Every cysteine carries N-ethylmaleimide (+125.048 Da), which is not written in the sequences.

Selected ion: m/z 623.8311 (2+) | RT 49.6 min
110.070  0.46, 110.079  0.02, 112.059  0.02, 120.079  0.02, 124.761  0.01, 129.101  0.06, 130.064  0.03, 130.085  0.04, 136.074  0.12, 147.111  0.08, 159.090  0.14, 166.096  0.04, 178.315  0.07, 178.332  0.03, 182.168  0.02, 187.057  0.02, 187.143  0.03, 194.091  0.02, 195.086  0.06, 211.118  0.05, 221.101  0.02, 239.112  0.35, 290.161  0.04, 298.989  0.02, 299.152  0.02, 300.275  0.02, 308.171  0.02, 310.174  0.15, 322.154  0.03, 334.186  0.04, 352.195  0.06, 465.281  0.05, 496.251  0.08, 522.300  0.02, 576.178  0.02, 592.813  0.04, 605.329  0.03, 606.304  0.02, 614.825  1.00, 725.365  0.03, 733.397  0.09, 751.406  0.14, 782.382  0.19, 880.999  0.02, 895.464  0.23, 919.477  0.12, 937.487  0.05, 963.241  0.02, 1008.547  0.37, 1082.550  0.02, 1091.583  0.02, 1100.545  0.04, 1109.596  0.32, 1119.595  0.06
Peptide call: HTILGTQWYK - 0.99
Formula: C59H87N15O15 | Mass error: -2.4 ppm | Order not shown by the fragments: T6-Q7
Matched peaks:
110.070: imm(H)
129.101: y(1)-H2O
130.085: y(1)-NH3
136.074: imm(Y)
147.111: y(1)
159.090: imm(W)
211.118: a(2)
221.101: b(2)-H2O
239.112: b(2)
310.174: y(2)
334.186: b(3)-H2O
352.195: b(3)
465.281: b(4)
496.251: y(3)
522.300: b(5)
605.329: b(6)-H2O
606.304: y(4)-H2O
614.825: parent-H2O²⁺
725.365: y(5)
733.397: b(7)-H2O
751.406: b(7)
782.382: y(6)
895.464: y(7)
919.477: b(8)-H2O
937.487: b(8)
1008.547: y(8)
1082.550: b(9)-H2O
1091.583: y(9)-H2O
1100.545: b(9)
1109.596: y(9)

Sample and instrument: The study's record names Yarrowia lipolytica and Rhodotorula toruloides. Recorded for this sample: strain: IFO0880; material: cells; method: label-free data-dependent acquisition, Orbitrap Fusion Lumos. Digestion protease: trypsin. Precursor fragmentation: HCD.